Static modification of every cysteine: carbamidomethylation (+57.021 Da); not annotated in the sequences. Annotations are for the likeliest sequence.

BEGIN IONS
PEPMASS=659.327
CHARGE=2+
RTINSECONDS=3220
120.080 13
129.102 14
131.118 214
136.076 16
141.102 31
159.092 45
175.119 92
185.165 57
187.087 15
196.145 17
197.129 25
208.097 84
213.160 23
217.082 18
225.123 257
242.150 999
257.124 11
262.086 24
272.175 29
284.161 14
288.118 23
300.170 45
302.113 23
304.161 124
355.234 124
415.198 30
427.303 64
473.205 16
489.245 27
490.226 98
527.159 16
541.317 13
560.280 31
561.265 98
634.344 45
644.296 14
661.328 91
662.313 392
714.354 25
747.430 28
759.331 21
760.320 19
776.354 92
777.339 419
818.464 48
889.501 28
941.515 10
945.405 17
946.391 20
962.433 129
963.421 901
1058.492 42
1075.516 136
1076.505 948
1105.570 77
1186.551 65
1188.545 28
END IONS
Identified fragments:
175.119	y1+
304.161	y2+
490.226	y4+
561.265	y5+
662.313	y6+
777.339	y7+
963.421	y8+
1076.505	y9+
242.150	b2+
355.234	b3+
541.317	b4+
415.198	y3-H2O+
473.205	y4-NH3+
644.296	y6-H2O+
759.331	y7-H2O+
760.320	y7-NH3+
945.405	y8-H2O+
946.391	y8-NH3+
1058.492	y9-H2O+
1186.551	y10-H2O+
225.123	b2-NH3+
217.082	internal DT
272.175	internal IW-CO
288.118	internal DTA
300.170	internal IW
302.113	internal WD
159.092	immonium W
First choice: LQIWDTAGEER
Posterior probability: 0.99
Modified residues: none
Molecular formula: C57H88N16O20
Explained intensity: 77%
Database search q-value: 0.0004
Protein match: small monomeric GTPase (Rab1a, Q3UB66)
Species: Mus musculus
Precursor neutral mass: 1316.639 Da
Order not shown by the fragments: L1-Q2, G8-E9

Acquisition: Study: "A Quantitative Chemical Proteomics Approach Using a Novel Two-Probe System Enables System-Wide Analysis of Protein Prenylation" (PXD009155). Species in the dataset: Homo sapiens and Mus musculus. Protein digestion was performed with trypsin. The measurements were made on Q Exactive.